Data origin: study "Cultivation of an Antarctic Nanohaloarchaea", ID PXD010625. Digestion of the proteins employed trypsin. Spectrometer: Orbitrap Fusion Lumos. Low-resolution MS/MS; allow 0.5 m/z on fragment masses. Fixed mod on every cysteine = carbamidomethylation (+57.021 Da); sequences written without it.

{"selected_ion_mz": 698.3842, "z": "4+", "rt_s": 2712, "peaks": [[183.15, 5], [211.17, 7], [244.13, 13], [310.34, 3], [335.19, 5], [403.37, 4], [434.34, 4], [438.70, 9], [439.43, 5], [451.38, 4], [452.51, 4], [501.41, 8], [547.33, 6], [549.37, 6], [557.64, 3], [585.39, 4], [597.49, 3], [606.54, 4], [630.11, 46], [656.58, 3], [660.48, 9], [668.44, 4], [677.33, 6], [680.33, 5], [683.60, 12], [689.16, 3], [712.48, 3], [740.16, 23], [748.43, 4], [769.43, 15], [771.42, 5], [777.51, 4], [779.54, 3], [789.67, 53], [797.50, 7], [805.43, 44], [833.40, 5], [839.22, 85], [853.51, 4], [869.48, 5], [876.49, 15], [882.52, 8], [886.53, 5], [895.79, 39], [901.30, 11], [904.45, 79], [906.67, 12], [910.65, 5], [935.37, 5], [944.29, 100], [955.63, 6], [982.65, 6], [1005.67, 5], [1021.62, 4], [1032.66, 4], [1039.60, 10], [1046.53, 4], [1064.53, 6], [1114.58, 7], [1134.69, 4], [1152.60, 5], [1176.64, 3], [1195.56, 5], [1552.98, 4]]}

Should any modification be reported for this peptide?
No modification to report.

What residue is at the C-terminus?
Lysine, K.

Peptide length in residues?
Peptide length = 28 residues.

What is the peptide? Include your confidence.
AGAGPHGEAGVPLVVLLRDVLGYVDSTK
Assignment confidence: 0.99
Alternatives: none

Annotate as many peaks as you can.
{"y(3)": 335.19, "b(10)^2+": 403.37, "b(12)^2+": 501.41, "y(5)": 549.37, "y(17)^3+": 630.11, "b(8)": 677.33, "y(12)^2+": 683.60, "y(6)": 712.48, "y(13)^2+": 740.16, "b(9)": 748.43, "y(7)": 769.43, "y(14)^2+": 789.67, "b(10)": 805.43, "y(15)^2+": 839.22, "y(8)": 882.52, "y(16)^2+": 895.79, "y(27)-H2O^3+": 901.30, "b(11)": 904.45, "y(17)^2+": 944.29, "b(22)^2+": 1039.60, "b(13)": 1114.58}

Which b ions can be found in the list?
b8, b9, b10, b11, b12, b13 and b22.

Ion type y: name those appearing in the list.
y3, y5, y6, y7, y8, y12, y13, y14, y15, y16 and y17.

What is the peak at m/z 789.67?
m/z 789.67 is due to y(14)^2+, that is, the last 14 residues (VLLRDVLGYVDSTK), charge 2+.